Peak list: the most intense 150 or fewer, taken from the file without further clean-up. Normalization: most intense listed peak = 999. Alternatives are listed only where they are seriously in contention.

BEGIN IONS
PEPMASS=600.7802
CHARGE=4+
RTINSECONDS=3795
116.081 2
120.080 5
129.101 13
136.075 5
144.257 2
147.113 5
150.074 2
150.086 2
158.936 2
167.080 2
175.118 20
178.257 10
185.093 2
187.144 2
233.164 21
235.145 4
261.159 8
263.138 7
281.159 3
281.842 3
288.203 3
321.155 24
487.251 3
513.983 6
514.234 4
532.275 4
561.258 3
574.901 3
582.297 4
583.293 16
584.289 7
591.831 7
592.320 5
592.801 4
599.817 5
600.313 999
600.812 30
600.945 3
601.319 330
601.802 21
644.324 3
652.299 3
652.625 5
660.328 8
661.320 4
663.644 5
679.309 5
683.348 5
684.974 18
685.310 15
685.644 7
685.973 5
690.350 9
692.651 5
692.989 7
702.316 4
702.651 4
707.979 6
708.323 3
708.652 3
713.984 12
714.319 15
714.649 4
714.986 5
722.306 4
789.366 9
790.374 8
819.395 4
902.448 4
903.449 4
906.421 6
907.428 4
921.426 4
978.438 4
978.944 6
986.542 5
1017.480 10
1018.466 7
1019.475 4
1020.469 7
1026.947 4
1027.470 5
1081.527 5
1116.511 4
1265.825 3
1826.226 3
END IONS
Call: IFSPDSEKDM(ox)LTNSEEGSNKR 0.99
Theoretical neutral mass: 2399.0911 Da
Precursor error: +0.3 ppm
Matched intensity: 11%
Bonds covered: 10 of 20
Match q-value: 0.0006
Observed mass: 2399.092 Da
Order taken from the database: I1-F2, D5-L11, G17-K20
Annotation: y1+ (175.118), y5++ (281.159), y6+ (690.350), y7+ (819.395), y8+ (906.421), y9+ (1020.469), y10++ (561.258), y17++ (978.438), y17+++ (652.625), y18++ (1026.947), y18+++ (684.974), y18++++ (513.983), y19+++ (713.984), b2+ (261.159), y4-NH3+ (487.251), a2+ (233.164), F immonium (120.080), y18++++ 13C (514.234), y18+++ 13C (685.310), y18+++ 13C2 (685.644), y18+++ 13C3 (685.973), y19+++ 13C (714.319), y19+++ 13C2 (714.649), y19+++ 13C3 (714.986), y8+ 13C (907.428), y17++ 13C (978.944)

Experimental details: The sample: organism: Saccharomyces cerevisiae. The protease used was trypsin. Ion dissociation was performed by HCD.